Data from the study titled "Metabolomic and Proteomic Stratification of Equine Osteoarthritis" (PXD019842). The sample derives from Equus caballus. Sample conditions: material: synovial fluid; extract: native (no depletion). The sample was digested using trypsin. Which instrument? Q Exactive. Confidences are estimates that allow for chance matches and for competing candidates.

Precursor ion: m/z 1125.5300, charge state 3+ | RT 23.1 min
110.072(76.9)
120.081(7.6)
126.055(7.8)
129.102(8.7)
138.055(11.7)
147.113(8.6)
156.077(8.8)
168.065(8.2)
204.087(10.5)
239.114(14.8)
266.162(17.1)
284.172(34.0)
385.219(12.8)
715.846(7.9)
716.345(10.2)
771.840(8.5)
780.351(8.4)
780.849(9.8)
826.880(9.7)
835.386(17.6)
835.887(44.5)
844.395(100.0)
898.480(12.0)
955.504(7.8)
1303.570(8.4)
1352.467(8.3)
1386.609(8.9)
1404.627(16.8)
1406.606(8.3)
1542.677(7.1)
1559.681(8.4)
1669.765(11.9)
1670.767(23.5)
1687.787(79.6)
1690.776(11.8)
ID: KHTGEKPYLC[+57.0215]QQC[+57.0215]GAAFAHNYDLKNHMR [60%]
Precursor neutral mass: 3373.568 Da
Peak labels:
110.07,immonium H
120.08,immonium F
239.11,internal-HT
266.16,b2
835.39,b14-18^2
835.89,b14-17^2
844.40,b14^2
1669.77,b14-18
1670.77,b14-17
1687.79,b14